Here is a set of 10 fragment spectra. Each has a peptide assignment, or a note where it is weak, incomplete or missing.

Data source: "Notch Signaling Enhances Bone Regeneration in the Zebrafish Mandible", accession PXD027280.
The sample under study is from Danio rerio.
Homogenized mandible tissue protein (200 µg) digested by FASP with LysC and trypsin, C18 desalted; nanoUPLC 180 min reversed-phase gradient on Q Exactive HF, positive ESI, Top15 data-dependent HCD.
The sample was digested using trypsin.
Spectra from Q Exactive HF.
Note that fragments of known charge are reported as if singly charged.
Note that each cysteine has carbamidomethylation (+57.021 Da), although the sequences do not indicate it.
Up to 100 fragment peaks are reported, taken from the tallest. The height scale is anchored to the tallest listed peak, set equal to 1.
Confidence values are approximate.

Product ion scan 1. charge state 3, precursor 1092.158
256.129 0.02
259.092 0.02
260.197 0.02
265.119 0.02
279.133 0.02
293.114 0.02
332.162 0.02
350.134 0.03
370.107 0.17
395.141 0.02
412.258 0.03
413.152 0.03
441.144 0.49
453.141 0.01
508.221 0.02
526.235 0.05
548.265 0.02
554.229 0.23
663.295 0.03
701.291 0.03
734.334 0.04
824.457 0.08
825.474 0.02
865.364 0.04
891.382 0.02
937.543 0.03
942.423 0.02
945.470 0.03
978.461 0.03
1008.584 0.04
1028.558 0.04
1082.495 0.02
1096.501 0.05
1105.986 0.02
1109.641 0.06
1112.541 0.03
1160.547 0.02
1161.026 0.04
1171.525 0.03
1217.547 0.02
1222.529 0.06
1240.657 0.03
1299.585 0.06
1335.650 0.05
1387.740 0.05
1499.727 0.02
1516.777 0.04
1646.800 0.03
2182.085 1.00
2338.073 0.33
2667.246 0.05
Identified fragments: y5 548.265 | y6 663.295 | y7 734.334 | y8 865.364 | y9 978.461 | y11 1222.529 | b2 259.092 | b12 1299.585
Plausible peptides:
1) EEFGDILHATGEPVAEEDIDELMADADTNK: probable, 90%
Monoisotopic mass: 3273.4507 Da | Explained intensity: 8% | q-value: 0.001 | Neutral mass: 3273.452 Da | Order not fixed by the main ion series: F3-E12, P13-I19, D20-E21, A26-K30

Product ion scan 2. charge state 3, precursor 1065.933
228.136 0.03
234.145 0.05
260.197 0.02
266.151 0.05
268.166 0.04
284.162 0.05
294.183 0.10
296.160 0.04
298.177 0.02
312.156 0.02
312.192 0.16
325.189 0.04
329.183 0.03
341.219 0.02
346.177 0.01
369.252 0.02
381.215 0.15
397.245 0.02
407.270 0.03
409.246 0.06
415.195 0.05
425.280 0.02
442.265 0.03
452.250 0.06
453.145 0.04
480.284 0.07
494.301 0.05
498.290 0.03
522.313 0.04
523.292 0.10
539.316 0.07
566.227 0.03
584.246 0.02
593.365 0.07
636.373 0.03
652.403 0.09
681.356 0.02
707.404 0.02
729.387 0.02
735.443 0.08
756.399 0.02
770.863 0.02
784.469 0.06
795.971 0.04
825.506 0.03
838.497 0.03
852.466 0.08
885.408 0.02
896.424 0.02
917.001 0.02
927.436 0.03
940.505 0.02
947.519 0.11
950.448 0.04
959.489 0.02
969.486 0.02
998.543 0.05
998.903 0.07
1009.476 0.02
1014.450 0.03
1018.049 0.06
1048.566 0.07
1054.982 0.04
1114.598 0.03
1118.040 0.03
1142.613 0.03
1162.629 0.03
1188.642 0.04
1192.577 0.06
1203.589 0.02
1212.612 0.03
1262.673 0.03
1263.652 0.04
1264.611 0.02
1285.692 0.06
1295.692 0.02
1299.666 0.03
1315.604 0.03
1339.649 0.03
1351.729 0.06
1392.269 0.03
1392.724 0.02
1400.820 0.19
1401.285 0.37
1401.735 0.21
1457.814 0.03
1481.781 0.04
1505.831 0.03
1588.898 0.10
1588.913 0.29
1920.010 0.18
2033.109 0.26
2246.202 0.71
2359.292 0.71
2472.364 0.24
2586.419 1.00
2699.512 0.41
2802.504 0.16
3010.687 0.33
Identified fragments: y2 234.145 | y3 381.215 | y4 452.250 | y5 523.292 | y6 636.373 | y7 735.443 | y9 947.519 | y10 1048.566 | y15 1588.913 | b3 284.162 | b4 397.245 | b5 498.290 | b8 838.497 | y21-NH3²⁺ 1114.598 | b3-H2O 266.151 | b5-H2O 480.284 | b6-H2O 593.365 | b7-H2O 707.404 | a4 369.252
Plausible peptides:
1) VSPITINLINVLSENGRLTLTPDVIAAFSK: probable, 90%
Monoisotopic mass: 3194.7915 Da | Explained intensity: 15% | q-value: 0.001 | Neutral mass: 3194.777 Da | Order not fixed by the main ion series: V1-P3, I6-L8, I9-N15, G16-L20, P22-D23, S29-K30

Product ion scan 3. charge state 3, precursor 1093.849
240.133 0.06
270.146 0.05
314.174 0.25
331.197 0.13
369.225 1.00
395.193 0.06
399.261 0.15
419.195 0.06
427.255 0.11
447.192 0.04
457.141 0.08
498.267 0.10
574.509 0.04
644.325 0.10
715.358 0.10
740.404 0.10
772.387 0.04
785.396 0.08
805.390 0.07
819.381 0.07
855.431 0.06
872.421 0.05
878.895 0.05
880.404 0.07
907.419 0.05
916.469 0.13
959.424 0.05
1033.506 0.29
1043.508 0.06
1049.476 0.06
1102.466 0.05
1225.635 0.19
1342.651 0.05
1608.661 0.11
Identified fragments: y3 369.225 | y4 498.267 | y6 785.396 | y13 1608.661 | b3 314.174 | b4 427.255 | b12-H2O 1225.635 | a4 399.261 | int(PPEA) 395.193
Plausible peptides:
1) VVDIPDPPEAPLVTEVGGDWCTM(+15.99)TWEPPR: probable, 90%
Monoisotopic mass: 3278.5264 Da | Explained intensity: 52% | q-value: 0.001 | Neutral mass: 3278.525 Da | Order not fixed by the main ion series: V1-D3, P5-V16, G17-M23, T24-W25, P27-R29

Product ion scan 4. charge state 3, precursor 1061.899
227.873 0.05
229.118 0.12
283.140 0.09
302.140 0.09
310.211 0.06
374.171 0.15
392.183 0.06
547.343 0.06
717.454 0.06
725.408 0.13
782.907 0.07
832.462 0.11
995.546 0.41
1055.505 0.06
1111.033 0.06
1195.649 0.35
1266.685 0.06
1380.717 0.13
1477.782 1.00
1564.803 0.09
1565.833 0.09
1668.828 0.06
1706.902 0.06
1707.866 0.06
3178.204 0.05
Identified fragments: y5 547.343 | y7 717.454 | y8 832.462 | y9 995.546 | y11 1195.649 | y12 1266.685 | y13 1380.717 | y14 1477.782 | y15 1564.803 | y15²⁺ 782.907 | b2 229.118 | b3 392.183 | b15 1706.902 | b3-H2O 374.171 | int(PNA) 283.140 | int(PLV) 310.211
Plausible peptides:
1) EVYLQDSFKPLVSISPNASLYDAVSSLLK: probable, 90%
Monoisotopic mass: 3182.6751 Da | Explained intensity: 82% | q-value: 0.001 | Neutral mass: 3182.675 Da | Order not fixed by the main ion series: E1-V2, L4-I14, S19-L20, A23-V24, S25-K29

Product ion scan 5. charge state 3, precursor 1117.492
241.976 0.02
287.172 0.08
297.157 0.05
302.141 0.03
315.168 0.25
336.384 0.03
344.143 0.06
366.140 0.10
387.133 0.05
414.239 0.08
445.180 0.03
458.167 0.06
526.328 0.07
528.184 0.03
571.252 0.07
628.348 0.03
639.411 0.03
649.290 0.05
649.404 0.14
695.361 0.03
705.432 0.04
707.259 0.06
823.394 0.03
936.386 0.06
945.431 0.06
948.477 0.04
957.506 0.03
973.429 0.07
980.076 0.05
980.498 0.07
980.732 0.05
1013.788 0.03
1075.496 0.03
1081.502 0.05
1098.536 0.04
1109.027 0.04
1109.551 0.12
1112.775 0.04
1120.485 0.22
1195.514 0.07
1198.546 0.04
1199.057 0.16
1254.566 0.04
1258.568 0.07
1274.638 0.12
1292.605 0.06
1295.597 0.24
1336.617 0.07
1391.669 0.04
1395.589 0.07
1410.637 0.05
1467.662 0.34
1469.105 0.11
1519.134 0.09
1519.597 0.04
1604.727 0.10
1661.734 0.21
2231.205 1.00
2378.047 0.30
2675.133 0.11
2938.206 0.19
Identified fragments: y5 649.404 | y8 980.498 | y9 1109.551 | y11 1295.597 | y12 1410.637 | y13 1467.662 | y14 1604.727 | y15 1661.734 | y17²⁺ 945.431 | y21 2378.047 | y23 2675.133 | y24²⁺ 1395.589 | y25²⁺ 1469.105 | b3 315.168 | b4 414.239 | b8 973.429 | b9 1120.485 | b3-H2O 297.157 | a3 287.172 | int(DEV) 344.143
Plausible peptides:
1) NSLVFDCHFPEDEVGHGDGEEESDIFTIR: confident, 99%
Monoisotopic mass: 3349.4470 Da | Explained intensity: 46% | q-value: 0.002 | Neutral mass: 3349.454 Da | Order not fixed by the main ion series: N1-L3, C7-H8, P10-D12, E13-V14, G19-E20, E22-D24, I25-R29

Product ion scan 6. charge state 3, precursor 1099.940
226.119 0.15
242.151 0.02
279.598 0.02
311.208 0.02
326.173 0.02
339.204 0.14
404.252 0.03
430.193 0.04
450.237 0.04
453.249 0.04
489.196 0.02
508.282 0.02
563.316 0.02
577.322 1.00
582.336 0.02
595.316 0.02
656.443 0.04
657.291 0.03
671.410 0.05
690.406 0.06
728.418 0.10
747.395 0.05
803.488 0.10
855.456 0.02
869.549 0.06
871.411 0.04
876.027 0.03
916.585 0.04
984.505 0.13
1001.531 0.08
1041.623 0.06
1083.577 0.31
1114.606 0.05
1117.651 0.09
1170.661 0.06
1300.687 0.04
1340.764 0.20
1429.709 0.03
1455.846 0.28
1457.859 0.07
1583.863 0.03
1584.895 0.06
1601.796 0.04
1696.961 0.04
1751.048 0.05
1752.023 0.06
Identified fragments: y5 577.322 | y6 690.406 | y7 803.488 | y8 916.585 | y10 1117.651 | y13 1455.846 | y13²⁺ 728.418 | y15 1696.961 | y28²⁺ 1584.895 | b14 1601.796 | y12-H2O 1340.764 | b4-H2O 450.237 | b5-H2O 563.316 | int(PQ) 226.119 | int(QL) 242.151 | int(PVE) 326.173 | int(LPQ) 339.204 | int(PQLN) 453.249
Plausible peptides:
1) ELPQLFNFSPVELSIQPQLNSILIPPHAR: probable, 90%
Monoisotopic mass: 3296.7921 Da | Explained intensity: 62% | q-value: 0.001 | Neutral mass: 3296.798 Da | Order not fixed by the main ion series: L2-S14, I15-Q16, P17-L19, N20-S21, P25-R29

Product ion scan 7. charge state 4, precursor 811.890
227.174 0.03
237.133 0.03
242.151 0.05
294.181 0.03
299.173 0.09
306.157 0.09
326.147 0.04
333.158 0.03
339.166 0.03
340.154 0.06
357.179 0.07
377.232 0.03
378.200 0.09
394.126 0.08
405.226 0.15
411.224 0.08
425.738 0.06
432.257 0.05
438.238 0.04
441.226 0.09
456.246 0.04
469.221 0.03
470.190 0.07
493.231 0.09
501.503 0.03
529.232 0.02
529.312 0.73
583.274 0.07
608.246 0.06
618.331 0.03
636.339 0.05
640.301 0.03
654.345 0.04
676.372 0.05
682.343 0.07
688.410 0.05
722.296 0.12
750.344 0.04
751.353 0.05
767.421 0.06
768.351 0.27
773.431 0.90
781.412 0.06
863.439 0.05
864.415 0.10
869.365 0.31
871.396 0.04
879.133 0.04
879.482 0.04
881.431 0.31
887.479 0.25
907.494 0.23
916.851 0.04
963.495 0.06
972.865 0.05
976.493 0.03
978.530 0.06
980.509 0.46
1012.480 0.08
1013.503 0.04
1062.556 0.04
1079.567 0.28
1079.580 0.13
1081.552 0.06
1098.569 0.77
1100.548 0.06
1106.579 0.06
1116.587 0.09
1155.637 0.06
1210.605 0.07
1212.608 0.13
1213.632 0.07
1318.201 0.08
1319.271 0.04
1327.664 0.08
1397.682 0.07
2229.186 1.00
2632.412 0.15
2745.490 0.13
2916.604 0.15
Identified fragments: y4 432.257 | y5 529.312 | y6 676.372 | y7 773.431 | y8 887.479 | y10 1098.569 | y11 1212.608 | y13 1397.682 | b3 299.173 | b6 640.301 | b7 768.351 | b8 881.431 | b9 980.509 | b10 1079.567 | b11 1210.605 | y10-NH3 1081.552 | b5-H2O 493.231 | b7-H2O 750.344 | b8-H2O 863.439 | b8-NH3 864.415 | b9-NH3 963.495 | b10-NH3 1062.556 | int(QI) 242.151 | int(NNP) 326.147 | int(YDD) 394.126 | int(PDEQ) 470.190 | int(PDEQI) 583.274 | int(PDEQIV) 682.343
Plausible peptides:
1) QGIPDEQIVVMMYDDIANNPNNPFPGSIR: confident, 99%
Monoisotopic mass: 3243.5329 Da | Explained intensity: 54% | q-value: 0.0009 | Neutral mass: 3243.531 Da | Order not fixed by the main ion series: Q1-I3, P4-E6, M12-I16, A17-N18, P20-N21, G26-R29

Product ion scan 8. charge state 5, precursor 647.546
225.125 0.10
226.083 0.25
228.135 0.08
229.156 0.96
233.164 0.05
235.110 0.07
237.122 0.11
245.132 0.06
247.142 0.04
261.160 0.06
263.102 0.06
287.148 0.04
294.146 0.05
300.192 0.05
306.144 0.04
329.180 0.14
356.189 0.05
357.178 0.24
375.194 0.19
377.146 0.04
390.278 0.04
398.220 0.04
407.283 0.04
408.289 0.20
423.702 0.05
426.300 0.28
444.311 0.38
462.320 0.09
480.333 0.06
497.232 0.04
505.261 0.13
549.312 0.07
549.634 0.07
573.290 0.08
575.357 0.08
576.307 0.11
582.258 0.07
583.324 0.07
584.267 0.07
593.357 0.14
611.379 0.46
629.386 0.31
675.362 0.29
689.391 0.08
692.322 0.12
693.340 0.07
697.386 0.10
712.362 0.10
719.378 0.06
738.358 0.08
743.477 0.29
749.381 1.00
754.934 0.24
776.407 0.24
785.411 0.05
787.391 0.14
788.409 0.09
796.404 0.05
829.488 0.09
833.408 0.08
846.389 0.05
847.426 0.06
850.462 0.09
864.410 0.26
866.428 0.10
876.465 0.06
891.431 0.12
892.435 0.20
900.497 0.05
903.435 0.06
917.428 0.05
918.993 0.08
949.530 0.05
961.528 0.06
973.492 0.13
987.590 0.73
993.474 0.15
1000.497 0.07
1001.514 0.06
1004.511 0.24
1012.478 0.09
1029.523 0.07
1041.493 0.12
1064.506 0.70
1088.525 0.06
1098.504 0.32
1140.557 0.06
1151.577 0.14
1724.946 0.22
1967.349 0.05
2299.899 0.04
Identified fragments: y5 675.362 | y6 776.407 | y7 891.431 | y8 1004.511 | y9 1151.577 | y9²⁺ 576.307 | y14 1724.946 | b2 247.142 | y12-NH3²⁺ 749.381
Plausible peptides:
1) VFNDPIHGHIELHPLLLHFIDTPQFQR: probable, 90%
Monoisotopic mass: 3232.6934 Da | Explained intensity: 18% | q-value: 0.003 | Neutral mass: 3232.694 Da | Order not fixed by the main ion series: V1-F2, N3-H13, P14-H18, P23-R27

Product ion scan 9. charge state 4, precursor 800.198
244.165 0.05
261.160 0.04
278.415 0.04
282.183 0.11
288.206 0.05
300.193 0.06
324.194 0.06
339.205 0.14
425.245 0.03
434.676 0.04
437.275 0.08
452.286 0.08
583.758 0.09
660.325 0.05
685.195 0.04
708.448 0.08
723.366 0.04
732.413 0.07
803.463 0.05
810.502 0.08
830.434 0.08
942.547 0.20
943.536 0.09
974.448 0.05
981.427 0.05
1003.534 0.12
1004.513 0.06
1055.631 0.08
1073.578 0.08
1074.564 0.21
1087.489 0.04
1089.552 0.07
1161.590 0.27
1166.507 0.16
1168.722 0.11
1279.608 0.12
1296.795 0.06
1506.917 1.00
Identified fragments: y2 288.206 | y6 708.448 | y8 942.547 | y9 1055.631 | y10 1168.722 | y11 1296.795 | y13 1506.917 | y14²⁺ 810.502 | b7²⁺ 434.676 | b8 981.427 | b10 1166.507 | b10²⁺ 583.758 | b11 1279.608 | int(LSV-H2O) 282.183 | int(LSV) 300.193 | int(PLQ) 339.205 | int(IPLQ) 452.286
Plausible peptides:
1) VPHCVDCLQGILSVIPLQLLSFHLAVLR: probable, 90%
Monoisotopic mass: 3196.7617 Da | Explained intensity: 61% | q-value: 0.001 | Neutral mass: 3196.763 Da | Order not fixed by the main ion series: V1-C7, Q9-G10, L12-V14, P16-L17, S21-F22, H23-V26, L27-R28

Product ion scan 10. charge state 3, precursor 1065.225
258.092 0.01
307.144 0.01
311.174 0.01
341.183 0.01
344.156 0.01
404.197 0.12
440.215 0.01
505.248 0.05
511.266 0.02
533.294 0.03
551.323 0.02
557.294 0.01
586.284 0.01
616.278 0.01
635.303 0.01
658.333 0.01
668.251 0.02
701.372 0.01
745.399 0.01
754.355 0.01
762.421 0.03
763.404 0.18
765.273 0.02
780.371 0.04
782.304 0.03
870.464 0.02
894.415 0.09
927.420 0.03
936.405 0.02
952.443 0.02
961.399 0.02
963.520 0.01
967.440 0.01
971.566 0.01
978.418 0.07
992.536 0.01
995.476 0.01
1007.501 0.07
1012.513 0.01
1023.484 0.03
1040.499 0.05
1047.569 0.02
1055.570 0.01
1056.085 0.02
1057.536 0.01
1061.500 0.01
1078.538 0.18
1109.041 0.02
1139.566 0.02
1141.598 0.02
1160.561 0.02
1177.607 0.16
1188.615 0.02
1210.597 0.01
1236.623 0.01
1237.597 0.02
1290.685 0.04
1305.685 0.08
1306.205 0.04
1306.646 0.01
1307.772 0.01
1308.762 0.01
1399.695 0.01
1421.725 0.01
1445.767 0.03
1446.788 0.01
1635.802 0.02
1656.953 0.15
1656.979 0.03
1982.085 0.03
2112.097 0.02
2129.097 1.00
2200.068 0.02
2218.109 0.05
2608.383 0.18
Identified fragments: y8 971.566 | y14 1656.953 | y17 1982.085 | y18²⁺ 1055.570 | y20²⁺ 1141.598 | y23 2608.383 | b5 586.284 | b4-H2O 440.215 | b8-H2O 894.415 | b9-NH3 952.443
Plausible peptides:
1) ELSQQPTQGDQPLDPVTFIQTLPSELRR: possible, 60%
Neutral mass: 3192.653 Da